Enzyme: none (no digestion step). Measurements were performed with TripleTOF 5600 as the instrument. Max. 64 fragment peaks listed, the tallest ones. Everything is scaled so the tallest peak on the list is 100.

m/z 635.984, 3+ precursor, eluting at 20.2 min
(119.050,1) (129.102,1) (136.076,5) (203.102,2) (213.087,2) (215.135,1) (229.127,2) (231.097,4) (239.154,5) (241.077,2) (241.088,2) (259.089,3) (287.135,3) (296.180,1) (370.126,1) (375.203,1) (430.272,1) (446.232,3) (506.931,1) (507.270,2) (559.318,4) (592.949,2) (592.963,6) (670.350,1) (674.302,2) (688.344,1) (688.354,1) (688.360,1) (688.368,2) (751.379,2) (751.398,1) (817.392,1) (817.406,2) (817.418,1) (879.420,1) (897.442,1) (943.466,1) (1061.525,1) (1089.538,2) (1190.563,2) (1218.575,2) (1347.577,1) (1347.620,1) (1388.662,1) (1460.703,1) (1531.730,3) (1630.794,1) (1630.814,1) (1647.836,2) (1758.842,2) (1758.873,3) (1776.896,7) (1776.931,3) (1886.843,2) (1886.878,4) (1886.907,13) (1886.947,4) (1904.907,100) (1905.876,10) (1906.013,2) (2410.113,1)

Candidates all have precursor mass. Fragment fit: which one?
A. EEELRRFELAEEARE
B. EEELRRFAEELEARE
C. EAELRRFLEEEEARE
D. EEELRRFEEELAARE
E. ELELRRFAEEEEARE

D = EEELRRFEEELAARE.

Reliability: almost certain
Ion assignments:
- y14, 1776.896
- y14+++, 592.963
- a2, 231.097
- y5, 559.318
- y4, 446.232
- b2, 259.089
- y2-NH3, 287.135
- b14, 1758.873
- b12, 1531.730
- y13, 1647.836
- b8, 1089.538
- b10++, 674.302
- y7, 817.406
- b9, 1218.575
- y3, 375.203
- y13-NH3, 1630.814
- b10, 1347.620
- b7-NH3, 943.466
- b3-H2O, 370.126
- y6, 688.360
- y12-NH3++, 751.398
- b11, 1460.703
- y6-H2O, 670.350